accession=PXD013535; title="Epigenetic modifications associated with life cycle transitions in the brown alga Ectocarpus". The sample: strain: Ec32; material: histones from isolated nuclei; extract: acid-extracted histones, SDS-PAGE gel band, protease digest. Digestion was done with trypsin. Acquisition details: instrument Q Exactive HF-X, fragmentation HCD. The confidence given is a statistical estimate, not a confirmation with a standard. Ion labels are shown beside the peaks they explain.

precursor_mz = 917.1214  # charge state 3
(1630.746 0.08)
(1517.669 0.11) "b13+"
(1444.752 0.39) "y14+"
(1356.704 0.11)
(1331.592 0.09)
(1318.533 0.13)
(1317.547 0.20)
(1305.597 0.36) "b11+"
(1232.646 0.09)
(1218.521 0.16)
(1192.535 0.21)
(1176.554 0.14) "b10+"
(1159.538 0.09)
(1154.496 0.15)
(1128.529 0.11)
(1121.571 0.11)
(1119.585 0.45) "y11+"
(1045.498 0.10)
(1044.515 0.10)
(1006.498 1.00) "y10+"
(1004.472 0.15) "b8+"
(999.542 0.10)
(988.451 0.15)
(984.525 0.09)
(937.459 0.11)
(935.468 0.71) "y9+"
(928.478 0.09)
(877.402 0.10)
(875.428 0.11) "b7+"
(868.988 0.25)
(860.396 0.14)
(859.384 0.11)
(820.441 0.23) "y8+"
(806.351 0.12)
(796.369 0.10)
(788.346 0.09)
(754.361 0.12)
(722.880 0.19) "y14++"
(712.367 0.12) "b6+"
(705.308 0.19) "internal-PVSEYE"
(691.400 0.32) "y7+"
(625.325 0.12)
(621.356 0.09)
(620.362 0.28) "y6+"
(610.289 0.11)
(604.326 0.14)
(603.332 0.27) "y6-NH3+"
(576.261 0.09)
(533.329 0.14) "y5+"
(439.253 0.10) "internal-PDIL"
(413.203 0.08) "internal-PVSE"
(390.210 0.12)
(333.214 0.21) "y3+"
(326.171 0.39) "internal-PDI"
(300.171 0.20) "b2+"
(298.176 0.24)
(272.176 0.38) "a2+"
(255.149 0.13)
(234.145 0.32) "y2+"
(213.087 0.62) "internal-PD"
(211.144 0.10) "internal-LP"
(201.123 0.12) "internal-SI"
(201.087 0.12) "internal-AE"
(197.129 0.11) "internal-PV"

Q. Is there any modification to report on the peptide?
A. No, none.

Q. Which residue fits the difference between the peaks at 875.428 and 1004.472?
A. It works out to 129.044, which fits glutamate (E) (residue mass 129.043).

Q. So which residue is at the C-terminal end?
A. Residue: lysine (K).

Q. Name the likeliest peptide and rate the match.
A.
1) WLPVSEYETAEPDILADEASSIVSK (confidence 99%)